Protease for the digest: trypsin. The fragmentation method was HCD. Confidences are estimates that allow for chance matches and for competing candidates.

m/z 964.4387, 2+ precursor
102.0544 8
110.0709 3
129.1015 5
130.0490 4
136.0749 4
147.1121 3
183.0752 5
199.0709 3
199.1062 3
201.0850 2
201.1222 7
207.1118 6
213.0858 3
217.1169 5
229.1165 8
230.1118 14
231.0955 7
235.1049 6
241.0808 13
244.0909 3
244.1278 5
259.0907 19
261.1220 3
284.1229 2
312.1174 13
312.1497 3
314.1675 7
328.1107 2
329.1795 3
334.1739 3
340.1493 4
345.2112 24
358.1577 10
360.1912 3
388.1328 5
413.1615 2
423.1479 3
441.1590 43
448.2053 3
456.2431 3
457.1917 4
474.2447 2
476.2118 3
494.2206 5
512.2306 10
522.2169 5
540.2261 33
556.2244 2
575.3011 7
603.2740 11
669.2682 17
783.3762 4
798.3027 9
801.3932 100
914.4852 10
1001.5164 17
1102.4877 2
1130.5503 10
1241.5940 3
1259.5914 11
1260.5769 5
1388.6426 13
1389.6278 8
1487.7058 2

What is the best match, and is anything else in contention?
1) (pyro)-QAEEVEEESIPETEPTK, 99%

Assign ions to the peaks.
801.3932 -> y(7), 441.1590 -> b(4), 540.2261 -> b(5), 345.2112 -> y(3), 259.0907 -> int(EE), 1001.5164 -> y(9), 669.2682 -> b(6), 1388.6426 -> y(12), 241.0808 -> int(EE-H2O), 312.1174 -> b(3), 1259.5914 -> y(11), 512.2306 -> a(5), 358.1577 -> int(EEV), 914.4852 -> y(8), 1130.5503 -> y(10), 798.3027 -> b(7), 229.1165 -> int(EV), 102.0544 -> immonium E, 575.3011 -> y(5), 201.1222 -> int(SI), 231.0955 -> int(ET), 388.1328 -> int(EEE), 183.0752 -> b(2), 129.1015 -> y(1)-H2O, 522.2169 -> b(5)-H2O, 783.3762 -> y(7)-H2O, 457.1917 -> int(PETE), 340.1493 -> int(EEV-H2O), 147.1121 -> y(1), 456.2431 -> y(4)-H2O, 213.0858 -> int(ET-H2O), 199.1062 -> int(PT), 423.1479 -> b(4)-H2O, 284.1229 -> a(3), 201.0850 -> int(AE), 413.1615 -> a(4), 1487.7058 -> y(13)